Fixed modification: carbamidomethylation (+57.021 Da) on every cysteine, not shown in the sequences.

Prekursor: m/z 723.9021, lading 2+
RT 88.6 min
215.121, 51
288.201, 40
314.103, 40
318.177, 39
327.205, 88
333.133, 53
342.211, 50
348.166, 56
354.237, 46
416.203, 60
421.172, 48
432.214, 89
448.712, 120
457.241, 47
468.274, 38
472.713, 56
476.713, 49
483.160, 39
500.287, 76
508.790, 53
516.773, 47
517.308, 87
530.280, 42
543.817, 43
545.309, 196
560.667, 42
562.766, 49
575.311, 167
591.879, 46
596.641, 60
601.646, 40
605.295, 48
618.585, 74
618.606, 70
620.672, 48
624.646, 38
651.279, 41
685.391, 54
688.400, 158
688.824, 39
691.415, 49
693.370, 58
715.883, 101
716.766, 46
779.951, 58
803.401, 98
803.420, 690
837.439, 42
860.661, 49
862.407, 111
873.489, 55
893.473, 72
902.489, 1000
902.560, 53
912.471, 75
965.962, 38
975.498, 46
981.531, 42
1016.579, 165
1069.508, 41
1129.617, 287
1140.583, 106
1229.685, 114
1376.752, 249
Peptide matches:
1) AFVNLVDLSEALR | secure
PTMs: none
Elemental formula: C65H107N17O20
Precursor mass error: +1.3 ppm
Matched intensity: 44%
Backbone bonds with an ion: 6 of 12
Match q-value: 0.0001
Protein's organism: Bos taurus
Observed mass: 1445.790 Da
Residues the ladder does not order: A1-V3, N4-L5, S9-A11, L12-R13
Annotated peaks:
288.201 → y2
318.177 → b3
342.211 → y3-NH3
517.308 → a5
545.309 → b5
575.311 → y5
688.400 → y6
803.420 → y7
902.489 → y8
1129.617 → y10

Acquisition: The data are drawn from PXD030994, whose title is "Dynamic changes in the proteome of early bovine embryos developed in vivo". The sample is from Bos taurus. Peptides were produced with trypsin as the protease. Mass spectrometer: timsTOF Pro.